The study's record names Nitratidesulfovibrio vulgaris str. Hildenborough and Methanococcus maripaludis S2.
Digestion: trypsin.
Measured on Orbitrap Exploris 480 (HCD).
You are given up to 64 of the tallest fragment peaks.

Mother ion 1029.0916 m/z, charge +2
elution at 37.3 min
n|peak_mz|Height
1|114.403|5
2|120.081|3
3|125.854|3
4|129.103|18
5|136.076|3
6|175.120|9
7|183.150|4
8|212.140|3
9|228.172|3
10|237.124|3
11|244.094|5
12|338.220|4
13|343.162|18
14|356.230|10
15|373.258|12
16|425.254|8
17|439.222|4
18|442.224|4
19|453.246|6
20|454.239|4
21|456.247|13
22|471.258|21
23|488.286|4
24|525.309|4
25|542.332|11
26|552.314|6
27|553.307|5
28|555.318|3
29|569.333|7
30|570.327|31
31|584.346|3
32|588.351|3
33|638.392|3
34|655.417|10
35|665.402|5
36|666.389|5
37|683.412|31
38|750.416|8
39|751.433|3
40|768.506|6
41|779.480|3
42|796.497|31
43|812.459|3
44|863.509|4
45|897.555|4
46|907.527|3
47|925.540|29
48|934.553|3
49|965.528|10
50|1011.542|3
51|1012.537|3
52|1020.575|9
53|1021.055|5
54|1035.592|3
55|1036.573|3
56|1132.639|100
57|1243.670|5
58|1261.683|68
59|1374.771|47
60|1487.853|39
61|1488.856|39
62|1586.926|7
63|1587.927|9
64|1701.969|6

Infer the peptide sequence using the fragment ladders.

Precursor m/z 1029.0916, charge 2+, neutral mass 2056.169 Da.

The y series goes from the C-terminus, and its starting value is water plus a proton (19.018):
y1 175.120: +156.102 = R
y3 373.258: +198.138 = possibly V + V
y4 488.286: +115.028 = D
y6 750.416: +262.130 = perhaps V + Y (order unknown)
y7 863.509: +113.093 = L/I
y9 1035.592: +172.083 = perhaps A + T (order unknown)
y10 1132.639: +97.047 = P
y11 1261.683: +129.044 = E
y12 1374.771: +113.088 = L/I
y13 1487.853: +113.082 = L/I
y14 1586.926: +99.073 = V
Gap between the last y ion and the whole peptide (MH+): 470.25 = an unread stretch

b series from the N-terminal end, starting value H+ (1.007):
b2 228.172: +227.165 = perhaps K + V (order unknown)
b3 356.230: +128.058 = Q
b4 471.258: +115.028 = D
b5 570.327: +99.069 = V
b6 683.412: +113.085 = L/I
b7 796.497: +113.085 = L/I
b8 925.540: +129.043 = E

So far the sequence reads [gap 227.165]QDVLLEP[gap 172.083]L[gap 262.130]D[gap 198.138]R, with masses in place of the unread parts. I and L are not distinguished.

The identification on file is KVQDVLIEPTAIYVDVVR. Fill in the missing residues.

227.165: KV, 227.163 by calculation
172.083: TA, 172.085 by calculation
262.130: YV, 262.132 by calculation
198.138: VV, 198.137 by calculation
The whole peptide comes to 2056.157 Da, against 2056.169 measured.

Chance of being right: 99%
What each peak is: [(175.120, "y1 +R"), (373.258, "y3 +VV"), (488.286, "y4 +D"), (750.416, "y6 +YV"), (863.509, "y7 +I"), (1035.592, "y9 +TA"), (1132.639, "y10 +P"), (1261.683, "y11 +E"), (1374.771, "y12 +I"), (1487.853, "y13 +L"), (1586.926, "y14 +V"), (228.172, "b2 +KV"), (356.230, "b3 +Q"), (471.258, "b4 +D"), (570.327, "b5 +V"), (683.412, "b6 +L"), (796.497, "b7 +I"), (925.540, "b8 +E"), (1243.670, "y11-H2O"), (338.220, "b3-H2O"), (453.246, "b4-H2O"), (552.314, "b5-H2O"), (665.402, "b6-H2O"), (666.389, "b6-NH3"), (907.527, "b8-H2O"), (542.332, "a5"), (655.417, "a6"), (768.506, "a7"), (1020.575, "precursor-NH3++"), (244.094, "int QD"), (343.162, "int VQD"), (456.247, "int QDVL"), (136.076, "Y immonium"), (1488.856, "y13 iso1"), (1587.927, "y14 iso1")]